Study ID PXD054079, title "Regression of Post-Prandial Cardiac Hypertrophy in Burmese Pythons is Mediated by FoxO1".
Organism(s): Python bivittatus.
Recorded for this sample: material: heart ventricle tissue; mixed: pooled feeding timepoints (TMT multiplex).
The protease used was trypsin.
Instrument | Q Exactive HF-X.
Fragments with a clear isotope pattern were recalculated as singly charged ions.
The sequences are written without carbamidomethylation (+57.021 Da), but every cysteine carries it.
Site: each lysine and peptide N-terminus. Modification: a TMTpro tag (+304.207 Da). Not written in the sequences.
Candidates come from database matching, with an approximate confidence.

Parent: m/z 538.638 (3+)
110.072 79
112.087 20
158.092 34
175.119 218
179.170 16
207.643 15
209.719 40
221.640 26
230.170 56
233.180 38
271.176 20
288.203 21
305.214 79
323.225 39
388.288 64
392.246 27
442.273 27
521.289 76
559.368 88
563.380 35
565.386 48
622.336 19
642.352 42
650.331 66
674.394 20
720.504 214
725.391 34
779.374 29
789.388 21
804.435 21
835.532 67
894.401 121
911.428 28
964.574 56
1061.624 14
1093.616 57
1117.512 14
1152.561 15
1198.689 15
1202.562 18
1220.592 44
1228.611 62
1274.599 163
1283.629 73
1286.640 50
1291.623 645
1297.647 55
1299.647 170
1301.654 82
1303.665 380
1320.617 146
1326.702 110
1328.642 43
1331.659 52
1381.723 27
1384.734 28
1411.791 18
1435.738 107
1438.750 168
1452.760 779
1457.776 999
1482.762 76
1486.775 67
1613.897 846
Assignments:
175.119 → y1 +R
288.203 → y2 +L
720.504 → y3 +K
835.532 → y4 +D
964.574 → y5 +E
1093.616 → y6 +E
392.246 → b1 +S
521.289 → b2 +E
650.331 → b3 +E
779.374 → b4 +E
894.401 → b5 +D
1326.702 → b6 +K
158.092 → y1-NH3
271.176 → y2-NH3
622.336 → a3
1613.897 → p
112.087 → Imm-R-NH3
305.214 → whole tag
ID: SEEEDKLR
Certainty: very strong, 99%
Calculated mass: 1612.8917 Da; Bond coverage: 7 of 7; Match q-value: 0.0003; Taxon: Python bivittatus; Precursor neutral mass: 1612.892 Da; Residues the ladder does not order: none